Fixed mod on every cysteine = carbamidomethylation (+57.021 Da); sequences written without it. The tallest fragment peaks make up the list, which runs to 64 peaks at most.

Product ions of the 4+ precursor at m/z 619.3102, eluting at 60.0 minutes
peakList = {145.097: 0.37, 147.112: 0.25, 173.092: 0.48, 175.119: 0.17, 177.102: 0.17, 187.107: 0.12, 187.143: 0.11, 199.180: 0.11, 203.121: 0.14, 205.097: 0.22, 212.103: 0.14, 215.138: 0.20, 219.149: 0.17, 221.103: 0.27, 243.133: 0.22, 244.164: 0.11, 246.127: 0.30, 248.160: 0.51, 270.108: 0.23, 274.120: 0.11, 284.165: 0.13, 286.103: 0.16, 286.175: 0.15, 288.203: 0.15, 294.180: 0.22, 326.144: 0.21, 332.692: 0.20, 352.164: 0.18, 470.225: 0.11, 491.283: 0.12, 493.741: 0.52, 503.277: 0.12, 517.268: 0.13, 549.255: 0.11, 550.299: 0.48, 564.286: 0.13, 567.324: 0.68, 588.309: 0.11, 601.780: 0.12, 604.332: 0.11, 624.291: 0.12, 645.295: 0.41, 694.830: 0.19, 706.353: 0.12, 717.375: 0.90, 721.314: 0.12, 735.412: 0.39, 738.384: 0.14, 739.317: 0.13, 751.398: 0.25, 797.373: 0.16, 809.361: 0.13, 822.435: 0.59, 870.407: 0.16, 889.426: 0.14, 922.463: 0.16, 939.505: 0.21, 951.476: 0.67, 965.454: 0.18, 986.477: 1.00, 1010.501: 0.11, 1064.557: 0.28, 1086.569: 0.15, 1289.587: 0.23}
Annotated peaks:
m/z 147.11: y1 +K
m/z 248.16: y2 +T
m/z 491.28: y4 +KD
m/z 717.38: y6 +PE
m/z 889.43: y8 +GD
m/z 986.48: y9 +P
m/z 493.74: y9++
m/z 601.78: y11++ +SE
m/z 1289.59: y12 +S
m/z 645.30: y12++
m/z 694.83: y13++ +V
m/z 870.41: y16++ +FGF
m/z 567.32: b5
m/z 284.17: b5++
m/z 332.69: b6++ +P
m/z 735.41: b7 +A
m/z 939.51: b9 +FG
m/z 1086.57: b10 +F
m/z 173.09: y3-H2O++
m/z 549.26: y10-H2O++
m/z 550.30: b5-NH3
m/z 177.10: int(FG-CO)
m/z 187.11: int(VS)
m/z 205.10: int(FG)
m/z 212.10: int(PN)
m/z 270.11: int(PGD)
m/z 326.14: int(PNN)
m/z 352.16: int(FGF)
m/z 470.23: int(DPEK)
Proposed sequence: KLPNNPAFGFVSSEPGDPEKDTK
Match probability: 99%
Error: -0.3 ppm
Protein's organism: Homo sapiens
Observed mass: 2473.212 Da
Residues the ladder does not order: K1-N5, F8-G9, S13-E14, G16-D17, P18-E19, K20-D21

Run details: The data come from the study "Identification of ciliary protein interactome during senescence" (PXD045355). The sample was sourced from Homo sapiens. Sample conditions: strain: RPTEC/TERT1; material: renal proximal tubular epithelial cells; genotype: APEX2 only; extract: streptavidin enrichment of biotinylated proteins. Enzyme used for proteolysis: trypsin. The mass spectrometer was Q Exactive.